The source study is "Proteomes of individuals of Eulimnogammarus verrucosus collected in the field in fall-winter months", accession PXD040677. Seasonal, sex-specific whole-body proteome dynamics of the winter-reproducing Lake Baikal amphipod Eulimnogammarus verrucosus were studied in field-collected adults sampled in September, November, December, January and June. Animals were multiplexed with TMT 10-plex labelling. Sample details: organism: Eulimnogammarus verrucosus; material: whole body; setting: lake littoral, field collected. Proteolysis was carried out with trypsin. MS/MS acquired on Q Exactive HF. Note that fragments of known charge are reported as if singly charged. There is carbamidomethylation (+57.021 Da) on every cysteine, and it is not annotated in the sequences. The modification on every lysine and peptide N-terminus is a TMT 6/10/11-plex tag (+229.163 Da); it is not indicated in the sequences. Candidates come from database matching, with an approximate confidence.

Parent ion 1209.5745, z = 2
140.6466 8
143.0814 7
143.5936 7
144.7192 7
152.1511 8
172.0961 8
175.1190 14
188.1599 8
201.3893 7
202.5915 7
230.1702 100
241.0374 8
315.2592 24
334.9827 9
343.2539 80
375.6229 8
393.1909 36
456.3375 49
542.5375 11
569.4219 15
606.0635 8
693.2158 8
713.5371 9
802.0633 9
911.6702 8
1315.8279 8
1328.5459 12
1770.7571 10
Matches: {"LLLAGYDDFNCNVWDSMR": "very likely"}
PTMs: only the fixed ones | Calculated mass: 2417.1347 Da | Mass error: -0.1 ppm | Bond coverage: 6 of 17 | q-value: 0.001 | Order not fixed by the main ion series: A4-D8, F9-D15, S16-M17
Fragment assignments: y1 (175.12); whole tag (230.17); a1 (315.26); b1 (343.25); y3 (393.19); b2 (456.34); b3 (569.42); y10 (1328.55)